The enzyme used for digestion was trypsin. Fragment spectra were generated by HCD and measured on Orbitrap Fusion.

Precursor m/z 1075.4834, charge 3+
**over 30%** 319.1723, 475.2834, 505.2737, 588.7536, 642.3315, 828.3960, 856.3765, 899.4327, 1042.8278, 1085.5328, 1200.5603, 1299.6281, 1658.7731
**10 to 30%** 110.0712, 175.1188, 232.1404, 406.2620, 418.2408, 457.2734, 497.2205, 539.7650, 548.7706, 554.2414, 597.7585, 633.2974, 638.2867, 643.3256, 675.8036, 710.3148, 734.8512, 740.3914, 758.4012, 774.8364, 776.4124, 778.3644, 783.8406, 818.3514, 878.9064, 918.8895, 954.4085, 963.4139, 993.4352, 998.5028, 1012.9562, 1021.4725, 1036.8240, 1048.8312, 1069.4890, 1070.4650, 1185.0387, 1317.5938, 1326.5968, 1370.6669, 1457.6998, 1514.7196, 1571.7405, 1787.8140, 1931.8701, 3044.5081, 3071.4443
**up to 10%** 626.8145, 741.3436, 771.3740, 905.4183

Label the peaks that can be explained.
175.1188 [y1] | 232.1404 [y2] | 319.1723 [y3] | 418.2408 [y4] | 505.2737 [y5] | 642.3315 [y6] | 771.3740 [y7] | 828.3960 [y8] | 899.4327 [y9] | 998.5028 [y10] | 1085.5328 [y11] | 1200.5603 [y12] | 1299.6281 [y13] | 1370.6669 [y14] | 1457.6998 [y15] | 1514.7196 [y16] | 1571.7405 [y17] | 1658.7731 [y18] | 1787.8140 [y19] | 1931.8701 [y21] | 1185.0387 [y26²⁺] | 1326.5968 [y29²⁺] | 406.2620 [b1] | 741.3436 [b4] | 856.3765 [b5] | 993.4352 [b6] | 497.2205 [b6²⁺] | 554.2414 [b8²⁺] | 597.7585 [b9²⁺] | 675.8036 [b11²⁺] | 783.8406 [b13²⁺] | 963.4139 [b18²⁺] | 1012.9562 [b19²⁺] | 1070.4650 [b20²⁺] | 1317.5938 [y29-H2O²⁺] | 475.2834 [b2-H3PO4] | 758.4012 [b5-H3PO4] | 548.7706 [b9-H3PO4²⁺] | 588.7536 [b9-H2O²⁺] | 638.2867 [b10-H2O²⁺] | 626.8145 [b11-H3PO4²⁺] | 710.3148 [b12-H2O²⁺] | 734.8512 [b13-H3PO4²⁺] | 774.8364 [b13-H2O²⁺] | 778.3644 [b14-H3PO4²⁺] | 818.3514 [b14-H2O²⁺] | 878.9064 [b17-H3PO4²⁺] | 918.8895 [b17-H2O²⁺] | 954.4085 [b18-H2O²⁺] | 1021.4725 [b20-H3PO4²⁺] | 1042.8278 [parent-H3PO4³⁺] | 1069.4890 [parent-H2O³⁺] | 110.0712 [H immonium]

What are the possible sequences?
[TMTpro]-TS[Phospho]PADHGGSVGSESGGSAVDSVAGEHSVSGR, probability 98%

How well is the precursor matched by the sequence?
theoretical_mz=1075.4853; error=-1.7 ppm.

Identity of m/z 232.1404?
The ion at m/z 232.1404 is y2, corresponding to the last 2 residues (GR), charge 1+.

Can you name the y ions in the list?
y1, y2, y3, y4, y5, y6, y7, y8, y9, y10, y11, y12, y13, y14, y15, y16, y17, y18, y19, y21, y26 and y29.

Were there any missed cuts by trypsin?
The peptide contains none.